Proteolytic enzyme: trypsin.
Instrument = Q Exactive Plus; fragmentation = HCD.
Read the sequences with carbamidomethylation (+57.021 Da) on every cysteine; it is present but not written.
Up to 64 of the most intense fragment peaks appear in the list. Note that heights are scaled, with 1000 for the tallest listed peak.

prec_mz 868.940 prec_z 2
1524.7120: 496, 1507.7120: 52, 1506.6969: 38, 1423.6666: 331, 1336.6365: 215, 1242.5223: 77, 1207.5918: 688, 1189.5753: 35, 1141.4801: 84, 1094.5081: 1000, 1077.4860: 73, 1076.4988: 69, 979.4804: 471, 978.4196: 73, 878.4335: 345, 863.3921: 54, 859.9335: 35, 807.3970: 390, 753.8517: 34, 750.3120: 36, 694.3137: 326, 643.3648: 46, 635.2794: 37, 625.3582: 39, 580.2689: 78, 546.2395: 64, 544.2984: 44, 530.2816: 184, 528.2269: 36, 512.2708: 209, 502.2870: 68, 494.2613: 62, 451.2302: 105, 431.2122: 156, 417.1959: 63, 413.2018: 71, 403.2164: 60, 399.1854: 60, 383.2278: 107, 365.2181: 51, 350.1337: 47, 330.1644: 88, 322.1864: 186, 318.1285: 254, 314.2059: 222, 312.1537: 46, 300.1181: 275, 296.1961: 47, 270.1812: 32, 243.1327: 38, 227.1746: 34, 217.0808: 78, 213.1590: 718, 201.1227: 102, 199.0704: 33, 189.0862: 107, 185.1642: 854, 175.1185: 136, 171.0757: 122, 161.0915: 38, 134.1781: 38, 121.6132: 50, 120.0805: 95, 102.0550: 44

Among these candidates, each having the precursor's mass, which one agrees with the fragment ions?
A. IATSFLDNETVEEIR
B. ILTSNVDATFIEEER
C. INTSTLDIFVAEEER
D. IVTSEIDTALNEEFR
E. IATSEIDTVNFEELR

D, which is IVTSEIDTALNEEFR. Matched b and y ions stand at 1 for A, 2 for B, 1 for C, 17 for D and 2 for E.

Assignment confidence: 0.99
Peaks accounted for:
ion	m/z
imm E	102.0550
imm F	120.0805
TS-CO internal	161.0915
TS-H2O internal	171.0757
y1	175.1185
a2	185.1642
TS internal	189.0862
SE-H2O internal	199.0704
VT internal	201.1227
b2	213.1590
SE internal	217.0808
EI internal	243.1327
b3-H2O	296.1961
TSE-H2O internal	300.1181
SEI-H2O internal	312.1537
b3	314.2059
TSE internal	318.1285
y2	322.1864
SEI internal	330.1644
b4-H2O	383.2278
VTSE internal	417.1959
y7-NH3(2+)	431.2122
y3	451.2302
a5	502.2870
b5-H2O	512.2708
b5	530.2816
y4	580.2689
b6-H2O	625.3582
b6	643.3648
y5	694.3137
y13-H2O(2+)	753.8517
y6	807.3970
precursor-H2O(2+)	859.9335
y7	878.4335
y8	979.4804
y9-H2O	1076.4988
y9-NH3	1077.4860
y9	1094.5081
y10-H2O	1189.5753
y10	1207.5918
y11	1336.6365
y12	1423.6666
y13-H2O	1506.6969
y13-H2O iso1	1507.7120
y13	1524.7120
Likely co-fragmented peptide: FSDFTYDLDAEMER (2+, m/z 869.87): b3 350.1337, y5 635.2794, y7 863.3921, y8 978.4196, y9 1141.4801, y10 1242.5223